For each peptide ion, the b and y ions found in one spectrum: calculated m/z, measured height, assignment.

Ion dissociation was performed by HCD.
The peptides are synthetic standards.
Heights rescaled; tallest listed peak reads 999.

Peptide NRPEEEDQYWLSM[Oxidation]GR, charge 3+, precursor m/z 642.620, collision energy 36
175.119  100 = y1
232.140  128 = y2
271.151  344 = b2
290.150  23 = y5^2
378.170  26 = b6^2
379.176  88 = y3
383.189  19 = y6^2
435.683  88 = b7^2
466.208  716 = y4
497.247  193 = b4
579.292  717 = y5
626.289  330 = b5
674.284  34 = b10^2
730.826  17 = b11^2
755.332  301 = b6
765.371  427 = y6
870.359  999 = b7
928.435  86 = y7
998.417  613 = b8
1161.481  334 = b9
1347.560  21 = b10

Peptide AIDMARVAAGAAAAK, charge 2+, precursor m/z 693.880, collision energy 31
147.113  999 = y1
185.128  157 = b2
218.150  876 = y2
289.187  391 = y3
300.155  276 = b3
360.224  187 = y4
478.753  435 = b10^2
488.283  140 = y6
514.271  734 = b11^2
544.306  663 = y12^2
549.790  604 = b12^2
559.320  126 = y7
585.308  140 = b13^2
601.819  134 = y13^2
630.357  98 = y8
757.403  81 = b7
828.440  175 = b8
899.477  231 = b9
956.498  359 = b10
1027.535  452 = b11
1098.572  557 = b12
1169.609  673 = b13
1202.631  124 = y13
1240.647  610 = b14

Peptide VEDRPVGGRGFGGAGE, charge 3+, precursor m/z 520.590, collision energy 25
148.060  274 = y1
205.082  373 = y2
229.118  40 = b2
276.119  21 = y3
299.153  5 = b5^2
333.140  4 = y4
344.145  1 = b3
348.687  7 = b6^2
377.198  1 = b7^2
390.162  5 = y5
483.759  8 = b9^2
500.246  10 = b4
512.270  3 = b10^2
530.762  2 = y12^2
585.804  25 = b11^2
608.813  18 = y13^2
614.315  36 = b12^2
642.826  285 = b13^2
666.326  221 = y14^2
678.344  999 = b14^2
696.367  2 = b6
706.855  878 = b15^2
730.847  171 = y15^2
807.374  2 = y9
864.396  8 = y10
1060.517  2 = y12

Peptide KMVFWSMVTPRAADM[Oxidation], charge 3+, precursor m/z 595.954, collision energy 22
166.053  411 = y1
281.080  83 = y2
338.658  226 = y6^2
359.211  33 = b3
389.182  259 = y7^2
390.199  41 = b6^2
438.716  66 = y8^2
455.719  63 = b7^2
504.236  32 = y9^2
505.254  101 = b8^2
506.280  65 = b4
555.777  249 = b9^2
676.308  999 = y6
692.359  50 = b5
753.391  42 = b13^2
777.356  706 = y7
779.391  348 = b6
810.905  163 = b14^2
876.424  237 = y8
910.431  454 = b7
1007.465  48 = y9
1009.500  181 = b8

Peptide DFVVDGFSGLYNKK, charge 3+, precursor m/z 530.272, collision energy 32
147.113  739 = y1
263.103  978 = b2
275.208  165 = y2
362.171  226 = b3
507.274  544 = y9^2
552.314  254 = y4
564.788  774 = y10^2
614.322  999 = y11^2
663.856  497 = y12^2
722.420  380 = y6
809.452  650 = y7
1013.541  261 = y9
1128.568  662 = y10

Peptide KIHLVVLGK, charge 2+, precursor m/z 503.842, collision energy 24
147.113  208 = y1
204.134  293 = y2
242.186  186 = b2
317.218  155 = y3
379.245  178 = b3
383.253  999 = y7^2
402.279  22 = b7^2
416.287  125 = y4
430.789  16 = b8^2
439.795  403 = y8^2
492.329  92 = b4
515.355  189 = y5
591.398  106 = b5
628.439  339 = y6
690.466  127 = b6
765.498  769 = y7
803.550  195 = b7
878.582  349 = y8

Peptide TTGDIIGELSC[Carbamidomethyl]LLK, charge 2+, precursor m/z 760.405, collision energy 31
147.113  229 = y1
203.103  164 = b2
260.197  144 = y2
375.151  339 = b4
488.235  229 = b5
533.312  57 = y4
601.319  136 = b6
620.344  132 = y5
733.428  111 = y6
862.470  135 = y7
919.492  999 = y8
1032.576  678 = y9
1317.708  240 = y12

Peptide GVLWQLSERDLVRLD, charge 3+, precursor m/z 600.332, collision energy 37
134.045  37 = y1
157.097  120 = b2
247.129  24 = y2
270.181  58 = b3
403.230  32 = y3
443.759  79 = y7^2
456.261  15 = b4
502.298  42 = y4
508.280  19 = y8^2
551.796  144 = y9^2
608.338  339 = y10^2
615.382  138 = y5
672.367  656 = y11^2
698.883  74 = b12^2
730.409  43 = y6
765.407  999 = y12^2
821.949  499 = y13^2

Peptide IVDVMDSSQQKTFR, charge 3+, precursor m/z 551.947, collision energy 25
175.119  4 = y1
213.160  124 = b2
328.187  60 = b3
423.235  18 = y3
427.255  14 = b4
491.259  48 = y8^2
548.773  51 = y9^2
614.293  203 = y10^2
663.827  110 = y11^2
679.389  5 = y5
721.341  999 = y12^2
770.875  186 = y13^2
894.479  13 = y7
981.511  18 = y8
1096.538  20 = y9
1227.579  7 = y10

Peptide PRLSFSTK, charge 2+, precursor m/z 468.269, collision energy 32
147.113  999 = y1
248.160  320 = y2
254.161  140 = b2
301.176  34 = b5^2
335.193  133 = y3
344.692  38 = b6^2
419.743  34 = y7^2
454.277  131 = b4
569.293  39 = y5
601.346  332 = b5
682.377  111 = y6
688.378  364 = b6
789.425  277 = b7
838.478  35 = y7

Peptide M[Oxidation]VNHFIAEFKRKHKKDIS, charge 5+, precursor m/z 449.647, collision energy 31
106.050  884 = y1
110.071  427 = imm H
219.134  69 = y2
243.141  18 = y6^3
247.111  33 = b2
249.610  16 = b4^2
295.679  33 = y5^2
361.154  165 = b3
364.208  99 = y6^2
428.256  64 = y7^2
429.595  527 = y10^3
462.256  92 = y4
472.609  101 = y11^3
496.288  999 = y12^3
498.213  56 = b4
506.307  36 = y8^2
533.982  412 = y13^3
570.354  110 = y9^2
583.005  223 = y14^3
590.351  159 = y5
628.692  68 = y15^3
643.888  264 = y10^2
708.410  155 = y11^2
743.928  365 = y12^2
800.470  47 = y13^2